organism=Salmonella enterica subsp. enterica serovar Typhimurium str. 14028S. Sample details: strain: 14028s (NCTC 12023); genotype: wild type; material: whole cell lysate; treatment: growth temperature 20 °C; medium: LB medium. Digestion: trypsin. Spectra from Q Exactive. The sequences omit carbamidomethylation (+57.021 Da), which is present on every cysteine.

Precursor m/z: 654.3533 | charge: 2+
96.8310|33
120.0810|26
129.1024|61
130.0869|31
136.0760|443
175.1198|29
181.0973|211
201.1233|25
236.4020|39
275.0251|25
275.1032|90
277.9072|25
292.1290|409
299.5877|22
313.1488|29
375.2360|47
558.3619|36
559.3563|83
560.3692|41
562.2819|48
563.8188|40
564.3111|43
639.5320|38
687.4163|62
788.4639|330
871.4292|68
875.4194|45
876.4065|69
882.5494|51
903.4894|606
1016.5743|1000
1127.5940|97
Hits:
#1 YQIDTQALSLR, probability 0.99
Modifications: none
Formula: C57H94N16O19
Theoretical neutral mass: 1306.6881 Da
Precursor mass error: +3.0 ppm
Explained intensity: 76%
Backbone bonds with an ion: 7 of 10
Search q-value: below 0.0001
Precursor neutral mass: 1306.692 Da
Order not fixed by the main ion series: Y1-Q2, A7-L8, S9-L10
Peak labels: {"136.0760": "Y immonium", "175.1198": "y1", "201.1233": "int LS", "275.1032": "b2-NH3", "292.1290": "b2", "375.2360": "y3", "559.3563": "y5", "563.8188": "y10-H2O 2+", "564.3111": "y10-NH3 2+", "687.4163": "y6", "788.4639": "y7", "903.4894": "y8", "1016.5743": "y9"}